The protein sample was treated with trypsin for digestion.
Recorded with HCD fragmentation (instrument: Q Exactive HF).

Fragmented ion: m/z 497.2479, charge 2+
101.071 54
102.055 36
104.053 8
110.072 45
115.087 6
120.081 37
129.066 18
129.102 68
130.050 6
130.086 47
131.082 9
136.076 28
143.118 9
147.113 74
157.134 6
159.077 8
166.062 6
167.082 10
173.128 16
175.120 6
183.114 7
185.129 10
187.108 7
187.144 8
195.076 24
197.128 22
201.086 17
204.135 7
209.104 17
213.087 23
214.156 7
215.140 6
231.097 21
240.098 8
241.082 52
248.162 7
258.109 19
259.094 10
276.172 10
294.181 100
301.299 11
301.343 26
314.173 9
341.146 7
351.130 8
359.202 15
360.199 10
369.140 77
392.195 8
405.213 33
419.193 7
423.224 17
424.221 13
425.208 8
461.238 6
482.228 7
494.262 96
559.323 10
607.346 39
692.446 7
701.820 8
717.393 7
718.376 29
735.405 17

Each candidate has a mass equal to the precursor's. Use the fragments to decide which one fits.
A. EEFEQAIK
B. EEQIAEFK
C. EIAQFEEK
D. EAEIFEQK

EEQIAEFK, labeled B. Totals of matched b and y ions: 3 for A, 7 for B, 2 for C and 2 for D.

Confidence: 0.99
Annotation: 101.071 is immonium Q, 102.055 is a1, 120.081 is immonium F, 129.102 is y1-H2O, 130.086 is y1-NH3, 147.113 is y1, 157.134 is internal-IA-CO, 185.129 is internal-IA, 201.086 is internal-AE, 231.097 is a2, 240.098 is internal-EQ-H2O, 241.082 is b2-H2O, 258.109 is internal-EQ, 259.094 is b2, 276.172 is y2-H2O, 294.181 is y2, 314.173 is internal-IAE, 359.202 is y6-H2O 2+, 369.140 is b3-H2O, 405.213 is y3-H2O, 423.224 is y3, 461.238 is internal-IAEF, 482.228 is b4-H2O, 494.262 is y4, 607.346 is y5, 717.393 is y6-H2O, 718.376 is y6-NH3, 735.405 is y6